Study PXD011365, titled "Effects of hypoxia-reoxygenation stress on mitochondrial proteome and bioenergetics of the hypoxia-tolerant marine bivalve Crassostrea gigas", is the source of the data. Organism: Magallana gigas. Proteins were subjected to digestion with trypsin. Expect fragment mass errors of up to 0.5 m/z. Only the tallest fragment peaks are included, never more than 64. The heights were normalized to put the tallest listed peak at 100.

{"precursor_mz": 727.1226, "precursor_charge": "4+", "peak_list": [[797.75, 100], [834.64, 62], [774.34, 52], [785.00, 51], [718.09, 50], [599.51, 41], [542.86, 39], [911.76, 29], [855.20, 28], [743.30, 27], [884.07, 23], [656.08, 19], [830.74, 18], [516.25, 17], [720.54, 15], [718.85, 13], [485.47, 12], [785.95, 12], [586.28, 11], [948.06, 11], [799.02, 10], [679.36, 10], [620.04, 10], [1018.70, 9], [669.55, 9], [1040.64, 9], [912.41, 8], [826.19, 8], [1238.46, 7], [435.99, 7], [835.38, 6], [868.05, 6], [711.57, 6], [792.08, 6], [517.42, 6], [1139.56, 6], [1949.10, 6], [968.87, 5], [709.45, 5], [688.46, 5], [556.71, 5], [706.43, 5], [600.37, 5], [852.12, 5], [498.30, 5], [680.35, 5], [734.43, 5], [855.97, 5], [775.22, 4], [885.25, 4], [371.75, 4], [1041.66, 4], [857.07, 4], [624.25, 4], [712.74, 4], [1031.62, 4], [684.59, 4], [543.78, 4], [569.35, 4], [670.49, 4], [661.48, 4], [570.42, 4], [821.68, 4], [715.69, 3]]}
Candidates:
1. TAMLVYFGQQVVEEILDVQRPGC(cam)PR, 0.99
Modified residues: carbamidomethylation on C23 | Molecular formula: C128H205N35O38S2 | Bonds covered: 16 of 24 | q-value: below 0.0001
Fragment matches: {"586.28": "y(5)", "371.75": "y(6)²⁺", "435.99": "y(7)²⁺", "485.47": "y(8)²⁺", "542.86": "y(9)²⁺", "599.51": "y(10)²⁺", "656.08": "y(11)²⁺", "720.54": "y(12)²⁺", "785.00": "y(13)²⁺", "834.64": "y(14)²⁺", "556.71": "y(14)³⁺", "884.07": "y(15)²⁺", "948.06": "y(16)²⁺", "1040.64": "y(18)²⁺", "743.30": "y(19)³⁺", "797.75": "y(20)³⁺", "830.74": "y(21)³⁺", "516.25": "b(5)", "679.36": "b(6)", "1139.56": "b(10)", "1238.46": "b(11)", "620.04": "b(11)²⁺", "669.55": "b(12)²⁺", "855.20": "b(15)²⁺", "911.76": "b(16)²⁺", "1018.70": "b(18)²⁺", "569.35": "y(5)-NH3", "711.57": "y(12)-H2O²⁺", "1031.62": "y(18)-H2O²⁺", "498.30": "b(5)-H2O", "661.48": "b(6)-H2O", "826.19": "b(7) or y(14)-NH3²⁺", "517.42": "b(5)+i", "680.35": "b(6)+i"}